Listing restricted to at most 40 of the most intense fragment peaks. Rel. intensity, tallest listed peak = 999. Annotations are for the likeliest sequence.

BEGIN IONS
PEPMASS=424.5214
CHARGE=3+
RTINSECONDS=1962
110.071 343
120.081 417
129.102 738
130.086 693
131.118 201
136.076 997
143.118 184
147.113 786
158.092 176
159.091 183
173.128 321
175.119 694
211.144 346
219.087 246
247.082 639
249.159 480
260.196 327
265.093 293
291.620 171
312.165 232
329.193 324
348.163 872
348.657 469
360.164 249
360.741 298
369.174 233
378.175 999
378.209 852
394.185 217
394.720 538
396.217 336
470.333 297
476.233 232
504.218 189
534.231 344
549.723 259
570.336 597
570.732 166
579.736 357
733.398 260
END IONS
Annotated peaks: 175.119 y1 +R, 579.736 y10++, 158.092 y1-NH3, 570.732 y10-H2O++, 120.081 F immonium
Ranked matches: {"LC(cam)QDLGPGAFR with a calcium ion in place of two protons (+37.947 Da); the site is not settled": "uncertain"}
Measured neutral mass: 1270.542 Da

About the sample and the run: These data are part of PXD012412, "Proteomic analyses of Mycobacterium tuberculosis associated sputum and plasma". Organisms in this study: Mycobacterium tuberculosis and Homo sapiens. The sample: material: blood plasma; extract: FASP tryptic digest. Digest: trypsin. Setup: Q Exactive, HCD.